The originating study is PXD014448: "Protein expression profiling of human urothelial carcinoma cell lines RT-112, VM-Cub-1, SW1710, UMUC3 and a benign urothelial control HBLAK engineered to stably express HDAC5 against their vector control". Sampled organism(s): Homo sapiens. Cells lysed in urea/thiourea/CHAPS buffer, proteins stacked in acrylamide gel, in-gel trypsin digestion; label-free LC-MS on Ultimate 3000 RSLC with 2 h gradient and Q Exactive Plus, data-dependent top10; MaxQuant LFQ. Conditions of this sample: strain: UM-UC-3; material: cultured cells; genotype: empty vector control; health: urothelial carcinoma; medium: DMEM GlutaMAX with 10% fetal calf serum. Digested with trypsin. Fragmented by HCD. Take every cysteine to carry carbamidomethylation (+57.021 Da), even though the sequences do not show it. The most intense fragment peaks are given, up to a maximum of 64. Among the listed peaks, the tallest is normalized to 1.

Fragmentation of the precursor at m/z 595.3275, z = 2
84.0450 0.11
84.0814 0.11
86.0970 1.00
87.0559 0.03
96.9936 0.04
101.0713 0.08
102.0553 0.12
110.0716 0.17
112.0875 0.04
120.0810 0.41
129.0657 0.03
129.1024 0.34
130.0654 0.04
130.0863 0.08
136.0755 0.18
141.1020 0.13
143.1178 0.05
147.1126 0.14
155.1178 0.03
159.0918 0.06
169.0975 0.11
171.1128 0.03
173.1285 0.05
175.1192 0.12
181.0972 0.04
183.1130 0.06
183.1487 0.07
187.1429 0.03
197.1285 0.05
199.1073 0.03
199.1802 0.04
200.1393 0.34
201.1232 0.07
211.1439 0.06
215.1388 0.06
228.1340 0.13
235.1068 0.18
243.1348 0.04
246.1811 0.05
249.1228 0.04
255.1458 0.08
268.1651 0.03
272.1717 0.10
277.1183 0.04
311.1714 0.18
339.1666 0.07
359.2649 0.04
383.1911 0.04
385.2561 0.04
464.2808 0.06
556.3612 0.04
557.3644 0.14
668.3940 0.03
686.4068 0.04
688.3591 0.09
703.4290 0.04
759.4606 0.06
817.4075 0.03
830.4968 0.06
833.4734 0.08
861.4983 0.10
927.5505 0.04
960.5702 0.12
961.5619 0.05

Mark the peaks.
y1+ +K (147.1126), y2+ +V (246.1811), y3+ +L (359.2649), y7+ (759.4606), y8+ +A (830.4968), y9+ +P (927.5505), y9++ (464.2808), y1-H2O+ (129.1024), y1-NH3+ (130.0863), a2+ (235.1068), int. PAV (268.1651), int. PAVD (383.1911), K-NH3 immonium (84.0814), L/I immonium (86.0970), F immonium (120.0810)

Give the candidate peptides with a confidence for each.
DFPAVDSVLVK (0.99)

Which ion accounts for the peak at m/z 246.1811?
The identity of the m/z 246.1811 peak is y2+: the last 2 residues (VK), charge 1+.